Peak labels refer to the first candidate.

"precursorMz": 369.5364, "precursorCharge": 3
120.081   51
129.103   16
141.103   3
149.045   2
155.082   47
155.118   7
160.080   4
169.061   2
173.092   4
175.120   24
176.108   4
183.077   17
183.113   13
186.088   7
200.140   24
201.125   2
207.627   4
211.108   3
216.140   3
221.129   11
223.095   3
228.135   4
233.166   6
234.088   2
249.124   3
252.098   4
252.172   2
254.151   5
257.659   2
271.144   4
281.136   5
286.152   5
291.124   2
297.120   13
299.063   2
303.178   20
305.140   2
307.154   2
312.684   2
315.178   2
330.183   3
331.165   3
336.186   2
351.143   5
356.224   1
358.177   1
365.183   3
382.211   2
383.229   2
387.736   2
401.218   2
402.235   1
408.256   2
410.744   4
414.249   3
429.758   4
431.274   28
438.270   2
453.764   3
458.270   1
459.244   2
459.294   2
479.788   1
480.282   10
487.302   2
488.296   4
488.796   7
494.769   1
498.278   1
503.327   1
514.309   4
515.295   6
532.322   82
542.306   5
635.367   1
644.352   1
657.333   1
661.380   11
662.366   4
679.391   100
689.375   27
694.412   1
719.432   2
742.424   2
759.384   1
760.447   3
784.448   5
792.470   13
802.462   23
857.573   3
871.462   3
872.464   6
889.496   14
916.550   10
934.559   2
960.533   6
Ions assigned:
m/z 175.120: y1 +R
m/z 303.178: y2 +Q
m/z 431.274: y3 +K
m/z 216.140: y3++
m/z 532.322: y4 +T
m/z 679.391: y5 +F
m/z 792.470: y6 +I
m/z 453.764: y7++ +N
m/z 286.152: y2-NH3
m/z 414.249: y3-NH3
m/z 207.627: y3-NH3++
m/z 514.309: y4-H2O
m/z 515.295: y4-NH3
m/z 257.659: y4-H2O++
m/z 661.380: y5-H2O
m/z 662.366: y5-NH3
m/z 387.736: y6-H2O++
m/z 889.496: y7-NH3
m/z 960.533: y8-NH3
m/z 183.077: b2-H2O
m/z 297.120: b3-H2O
m/z 173.092: a2
m/z 186.088: int(AN)
m/z 200.140: int(NI-CO)
m/z 221.129: int(FT-CO)
m/z 228.135: int(NI)
m/z 249.124: int(FT)
m/z 120.081: imm F
ID: EANIFTKQR
Probability: 0.99
Modifications: none; Elemental formula: C48H79N15O15; Explained intensity: 60%; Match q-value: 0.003; Protein: Serine/threonine-protein kinase RIO2 (RIOK2, Q9BVS4); Location: 525-533; Protein's organism: Homo sapiens; Order not fixed by the main ion series: E1-A2

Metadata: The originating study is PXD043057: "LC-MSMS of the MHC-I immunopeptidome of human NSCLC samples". The sample under study is from Homo sapiens. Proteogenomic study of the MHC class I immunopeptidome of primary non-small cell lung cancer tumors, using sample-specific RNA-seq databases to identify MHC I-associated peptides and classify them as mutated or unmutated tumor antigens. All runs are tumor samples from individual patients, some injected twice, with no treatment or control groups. The sample: material: lung tumor tissue; clinical group: non-small cell lung carcinoma; extract: MHC class I immunoprecipitation (W6/32), eluted peptides. These peptides were analyzed without prior protease digestion. The experiment used orbitrap as its mass spectrometer.